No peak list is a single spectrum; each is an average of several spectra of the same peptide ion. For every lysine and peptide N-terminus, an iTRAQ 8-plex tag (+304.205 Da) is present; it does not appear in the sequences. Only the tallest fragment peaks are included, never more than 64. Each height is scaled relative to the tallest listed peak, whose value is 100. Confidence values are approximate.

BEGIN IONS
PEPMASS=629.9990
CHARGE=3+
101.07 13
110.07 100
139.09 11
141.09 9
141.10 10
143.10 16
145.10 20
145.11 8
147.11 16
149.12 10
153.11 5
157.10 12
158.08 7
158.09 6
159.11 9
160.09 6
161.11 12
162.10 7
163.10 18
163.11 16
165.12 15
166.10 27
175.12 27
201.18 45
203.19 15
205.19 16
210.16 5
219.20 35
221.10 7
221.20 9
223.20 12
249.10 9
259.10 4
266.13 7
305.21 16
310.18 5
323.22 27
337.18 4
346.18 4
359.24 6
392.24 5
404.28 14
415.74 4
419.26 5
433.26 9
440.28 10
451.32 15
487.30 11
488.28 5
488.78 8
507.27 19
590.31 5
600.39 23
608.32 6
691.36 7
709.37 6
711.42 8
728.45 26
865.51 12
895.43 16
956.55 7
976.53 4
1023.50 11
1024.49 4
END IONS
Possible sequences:
1. SDTTADQHQLQALR: 99%
Modified residues: only the fixed ones; Explained intensity: 41%; Order not fixed by the main ion series: A5-D6, A12-L13
Peak labels: y1 at 175.12 | y3 at 359.24 | y4 at 487.30 | y5 at 600.39 | y6 at 728.45 | y7 at 865.51 | y7(2+) at 433.26 | y10(2+) at 590.31 | y12(2+) at 691.36 | b1 at 392.24 | b2 at 507.27 | b3 at 608.32 | b4 at 709.37 | b6 at 895.43 | b7 at 1023.50 | y1-NH3 at 158.09 | y6-NH3 at 711.42 | y8-NH3 at 976.53 | y8-NH3(2+) at 488.78 | imm(Q) at 101.07 | imm(H) at 110.07 | cleaved tag at 305.21 | b7+i at 1024.49

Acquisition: This sample is of Escherichia coli origin. The data were collected using HCD fragmentation.